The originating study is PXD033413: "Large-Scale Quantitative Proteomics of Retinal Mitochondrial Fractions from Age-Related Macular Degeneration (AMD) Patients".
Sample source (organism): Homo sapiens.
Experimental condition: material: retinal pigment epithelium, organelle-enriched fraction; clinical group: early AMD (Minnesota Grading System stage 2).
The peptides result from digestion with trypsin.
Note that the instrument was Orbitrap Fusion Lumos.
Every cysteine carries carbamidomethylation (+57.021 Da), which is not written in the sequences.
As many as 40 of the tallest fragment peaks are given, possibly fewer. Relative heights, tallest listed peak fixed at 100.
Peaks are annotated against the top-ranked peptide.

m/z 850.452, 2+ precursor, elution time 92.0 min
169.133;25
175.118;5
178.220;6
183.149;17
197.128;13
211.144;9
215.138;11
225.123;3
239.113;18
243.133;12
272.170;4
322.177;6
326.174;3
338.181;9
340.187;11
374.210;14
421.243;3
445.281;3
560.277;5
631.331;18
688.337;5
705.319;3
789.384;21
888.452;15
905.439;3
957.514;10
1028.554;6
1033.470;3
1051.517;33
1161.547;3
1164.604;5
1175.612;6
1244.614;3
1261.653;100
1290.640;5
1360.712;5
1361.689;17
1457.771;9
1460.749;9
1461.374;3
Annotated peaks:
- 175.12: y(1)
- 374.21: y(3)
- 560.28: y(5)
- 688.34: y(6)
- 789.38: y(7)
- 888.45: y(8)
- 1051.52: y(9)
- 1164.60: y(10)
- 1261.65: y(11)
- 631.33: y(11) 2+
- 1360.71: y(12)
- 1457.77: y(13)
- 243.13: b(2)
- 340.19: b(3)
- 1244.61: y(11)-NH3
- 225.12: b(2)-H2O
- 322.18: b(3)-H2O
- 421.24: b(4)-H2O
- 215.14: a(2)
- 169.13: int PV-CO
- 183.15: int LP-CO
- 197.13: int PV
- 211.14: int LP
Rank 1: ELPVPIYVTQGEAQR - secure
Modified residues: none
Matched intensity: 76%
Backbone bonds with an ion: 11 of 14
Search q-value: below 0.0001
Protein: Plexin-B3 (PLXNB3, Q9ULL4)
Location: 760-774
Organism: Homo sapiens
Precursor neutral mass: 1698.889 Da
Order not fixed by the main ion series: E1-L2, G11-E12, A13-Q14